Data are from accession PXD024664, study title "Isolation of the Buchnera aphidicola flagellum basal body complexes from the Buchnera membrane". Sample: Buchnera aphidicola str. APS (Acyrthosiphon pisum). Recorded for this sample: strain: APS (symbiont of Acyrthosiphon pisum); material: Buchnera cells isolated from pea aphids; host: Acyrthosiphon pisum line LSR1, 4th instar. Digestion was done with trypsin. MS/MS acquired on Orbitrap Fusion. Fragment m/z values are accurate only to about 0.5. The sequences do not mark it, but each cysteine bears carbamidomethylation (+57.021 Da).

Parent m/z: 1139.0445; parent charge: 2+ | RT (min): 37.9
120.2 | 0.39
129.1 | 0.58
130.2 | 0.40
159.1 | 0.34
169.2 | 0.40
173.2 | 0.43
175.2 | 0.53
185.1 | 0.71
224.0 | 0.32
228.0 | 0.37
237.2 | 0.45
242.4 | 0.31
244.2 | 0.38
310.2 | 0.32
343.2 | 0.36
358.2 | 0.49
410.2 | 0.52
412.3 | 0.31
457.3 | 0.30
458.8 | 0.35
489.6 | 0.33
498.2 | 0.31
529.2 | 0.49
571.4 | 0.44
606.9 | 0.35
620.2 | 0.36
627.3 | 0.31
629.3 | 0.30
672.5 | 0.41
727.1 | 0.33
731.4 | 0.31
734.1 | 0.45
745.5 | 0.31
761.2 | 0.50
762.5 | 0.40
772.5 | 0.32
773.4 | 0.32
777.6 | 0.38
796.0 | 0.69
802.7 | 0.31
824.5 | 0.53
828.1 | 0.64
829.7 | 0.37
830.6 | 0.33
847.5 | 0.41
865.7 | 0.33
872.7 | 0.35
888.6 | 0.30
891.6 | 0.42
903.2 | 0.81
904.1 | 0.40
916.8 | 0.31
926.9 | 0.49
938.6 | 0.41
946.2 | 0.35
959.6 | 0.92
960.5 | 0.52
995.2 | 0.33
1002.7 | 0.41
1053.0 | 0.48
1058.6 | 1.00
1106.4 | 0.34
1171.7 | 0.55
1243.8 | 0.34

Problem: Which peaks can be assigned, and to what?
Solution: y3 +PVK = 343.2, y4 +N = 457.3, y5 +N = 571.4, y6 +T = 672.5, y9 +SSL = 959.6, y10 +V = 1058.6, y11 +I = 1171.7, b2 +DG = 173.2, b8 = 627.3, b12 = 1106.4, b5-H2O = 410.2, y9 M+1 = 960.5

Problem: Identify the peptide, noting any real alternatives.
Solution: DGPSAGAAM[Oxidation]CTAIVSSLTNNPVK
Confidence in the match: 0.99
Runners-up: n/a

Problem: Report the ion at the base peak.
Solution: m/z: 1058.6 | Ion: y10 | Description: the last 10 residues (VSSLTNNPVK), charge 1+